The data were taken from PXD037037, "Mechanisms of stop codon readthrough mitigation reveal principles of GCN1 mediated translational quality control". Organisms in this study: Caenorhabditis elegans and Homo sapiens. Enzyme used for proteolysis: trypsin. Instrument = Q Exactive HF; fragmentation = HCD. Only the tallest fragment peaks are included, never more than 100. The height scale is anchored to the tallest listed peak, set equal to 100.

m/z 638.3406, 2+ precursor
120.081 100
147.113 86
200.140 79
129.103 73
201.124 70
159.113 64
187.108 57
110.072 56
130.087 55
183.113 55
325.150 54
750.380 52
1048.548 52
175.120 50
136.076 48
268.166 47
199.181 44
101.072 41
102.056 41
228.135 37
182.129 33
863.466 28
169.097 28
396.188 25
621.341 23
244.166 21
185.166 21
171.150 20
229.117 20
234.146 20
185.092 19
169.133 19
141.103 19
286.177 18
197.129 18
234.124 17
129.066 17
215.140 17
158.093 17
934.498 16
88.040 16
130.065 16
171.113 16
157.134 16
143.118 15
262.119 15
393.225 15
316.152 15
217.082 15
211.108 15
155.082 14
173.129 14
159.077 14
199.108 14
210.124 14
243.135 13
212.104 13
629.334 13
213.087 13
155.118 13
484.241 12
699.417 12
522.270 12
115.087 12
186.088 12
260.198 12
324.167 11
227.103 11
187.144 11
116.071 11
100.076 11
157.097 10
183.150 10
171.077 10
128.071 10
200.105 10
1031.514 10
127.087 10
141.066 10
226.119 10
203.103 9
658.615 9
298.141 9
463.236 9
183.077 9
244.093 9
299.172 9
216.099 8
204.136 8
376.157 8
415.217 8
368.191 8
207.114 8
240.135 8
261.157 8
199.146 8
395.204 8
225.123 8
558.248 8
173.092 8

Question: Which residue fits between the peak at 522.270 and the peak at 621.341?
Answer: Gap: 99.071 | Match: valine (V) | Residue mass: 99.068

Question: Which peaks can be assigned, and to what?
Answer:
175.120: y1
393.225: y3
522.270: y4
621.341: y5
750.380: y6
863.466: y7
934.498: y8
1048.548: y9
228.135: b2
158.093: y1-NH3
1031.514: y9-NH3
210.124: b2-H2O
211.108: b2-NH3
324.167: b3-H2O
325.150: b3-NH3
395.204: b4-H2O
396.188: b4-NH3
101.072: a1
200.140: a2
629.334: precursor-H2O^2+
299.172: internal NAI
102.056: imm. E
120.081: imm. F

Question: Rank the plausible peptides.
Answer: QVNAIEVEFAR (prob. 0.99)

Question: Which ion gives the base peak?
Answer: m/z 120.081: imm. F, the immonium ion of phenylalanine.

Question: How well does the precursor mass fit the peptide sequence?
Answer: The computed m/z is 638.3382; the error is therefore +3.7 ppm.

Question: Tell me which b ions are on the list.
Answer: b2.

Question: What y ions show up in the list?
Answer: y1, y3, y4, y5, y6, y7, y8 and y9.